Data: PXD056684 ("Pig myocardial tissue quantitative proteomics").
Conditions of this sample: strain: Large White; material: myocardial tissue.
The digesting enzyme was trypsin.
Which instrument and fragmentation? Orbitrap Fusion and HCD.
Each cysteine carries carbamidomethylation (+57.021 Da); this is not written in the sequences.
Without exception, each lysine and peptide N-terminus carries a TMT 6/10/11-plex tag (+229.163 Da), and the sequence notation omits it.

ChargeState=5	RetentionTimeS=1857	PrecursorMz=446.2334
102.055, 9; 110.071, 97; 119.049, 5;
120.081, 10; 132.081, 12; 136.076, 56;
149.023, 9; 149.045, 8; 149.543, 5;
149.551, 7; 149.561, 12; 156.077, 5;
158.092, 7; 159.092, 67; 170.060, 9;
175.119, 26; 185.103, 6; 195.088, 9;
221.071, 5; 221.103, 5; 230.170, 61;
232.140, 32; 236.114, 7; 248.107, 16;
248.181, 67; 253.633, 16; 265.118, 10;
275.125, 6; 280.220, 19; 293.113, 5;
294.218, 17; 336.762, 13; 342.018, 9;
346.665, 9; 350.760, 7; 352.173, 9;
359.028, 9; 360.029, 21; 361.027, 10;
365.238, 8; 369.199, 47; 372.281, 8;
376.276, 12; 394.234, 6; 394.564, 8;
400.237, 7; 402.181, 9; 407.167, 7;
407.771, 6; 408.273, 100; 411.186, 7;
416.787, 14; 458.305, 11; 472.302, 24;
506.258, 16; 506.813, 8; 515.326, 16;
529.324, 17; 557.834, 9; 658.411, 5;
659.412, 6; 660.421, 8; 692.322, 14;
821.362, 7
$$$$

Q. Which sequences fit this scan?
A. KIDQNWYEGEHHGR 0.99

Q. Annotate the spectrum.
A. y1 175.119 | y2 232.140 | y3 369.199 | y3²⁺ 185.103 | y4 506.258 | y4²⁺ 253.633 | y6 692.322 | y6²⁺ 346.665 | y7 821.362 | y7²⁺ 411.186 | b1²⁺ 294.218 | b2²⁺ 350.760 | b3²⁺ 408.273 | b4²⁺ 472.302 | b5²⁺ 529.324 | y1-NH3 158.092 | y3-NH3 352.173 | y7-H2O²⁺ 402.181 | int HG 195.088 | int YE-CO 265.118 | int HH 275.125 | int YE 293.113 | imm E 102.055 | imm H 110.071 | imm Y 136.076 | imm W 159.092 | tag ion 230.170

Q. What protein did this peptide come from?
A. Sorbin and SH3 domain containing 2 (A0A8D1EKN5), residues 1289 to 1302; it is shared, with other genes numbering 27.

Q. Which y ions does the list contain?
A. y1, y2, y3, y4, y6 and y7.

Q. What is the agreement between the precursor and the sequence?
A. The calculated value is m/z 446.2340, and the resulting error is -1.3 ppm.

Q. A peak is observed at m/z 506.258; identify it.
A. The ion y4 accounts for m/z 506.258: the last 4 residues (HHGR), charge 1+.